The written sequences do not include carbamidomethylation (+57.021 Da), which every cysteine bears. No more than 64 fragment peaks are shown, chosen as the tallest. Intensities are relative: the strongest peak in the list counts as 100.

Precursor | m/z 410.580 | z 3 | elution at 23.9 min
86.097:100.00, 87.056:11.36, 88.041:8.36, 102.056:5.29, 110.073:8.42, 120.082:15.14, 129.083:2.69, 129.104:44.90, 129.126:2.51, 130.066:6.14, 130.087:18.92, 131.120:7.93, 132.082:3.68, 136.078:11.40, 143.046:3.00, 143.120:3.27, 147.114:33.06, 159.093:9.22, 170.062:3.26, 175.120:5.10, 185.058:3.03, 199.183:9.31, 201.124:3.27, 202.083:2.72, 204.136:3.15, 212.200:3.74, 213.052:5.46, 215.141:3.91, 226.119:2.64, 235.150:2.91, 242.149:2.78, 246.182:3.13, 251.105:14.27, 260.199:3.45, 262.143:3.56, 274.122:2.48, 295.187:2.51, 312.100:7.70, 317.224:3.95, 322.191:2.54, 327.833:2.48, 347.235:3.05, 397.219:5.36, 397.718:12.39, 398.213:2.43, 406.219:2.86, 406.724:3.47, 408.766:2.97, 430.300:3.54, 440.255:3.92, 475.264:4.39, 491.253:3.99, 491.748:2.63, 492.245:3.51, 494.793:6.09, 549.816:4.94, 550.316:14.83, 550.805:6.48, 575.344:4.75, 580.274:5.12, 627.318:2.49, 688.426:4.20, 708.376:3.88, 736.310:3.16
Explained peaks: 147.114 [y1 +K], 260.199 [y2 +L], 347.235 [y3 +S], 575.344 [y5 +EV], 688.426 [y6 +L], 408.766 [y7++ +K], 494.793 [y9++ +GD], 242.149 [b2 +LQ], 129.104 [y1-H2O], 130.087 [y1-NH3], 215.141 [y4-NH3++], 549.816 [y10-H2O++], 550.316 [y10-NH3++], 86.097 [immonium L/I], 88.041 [immonium D], 102.056 [immonium E]
Peptide call: LQGDKLEVSLK
ID confidence: confident
Chemical formula: C54H96N14O18; Calculated mass: 1228.7027 Da; Intensity explained: 52%; Bond coverage: 7 of 10; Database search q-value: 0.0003; Protein match: Transforming growth factor-beta-induced protein ig-h3 (TGFBI, Q15582); Protein positions: 592-602; Protein's organism: Homo sapiens; Peptide ends: one end was not made by the enzyme; Residues the ladder does not order: L1-Q2, G3-D4, E7-V8

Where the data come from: Sample species: Homo sapiens. Conditions of this sample: strain: HK-2; material: cells. Protease: trypsin. How were the spectra acquired? On Q Exactive, using HCD.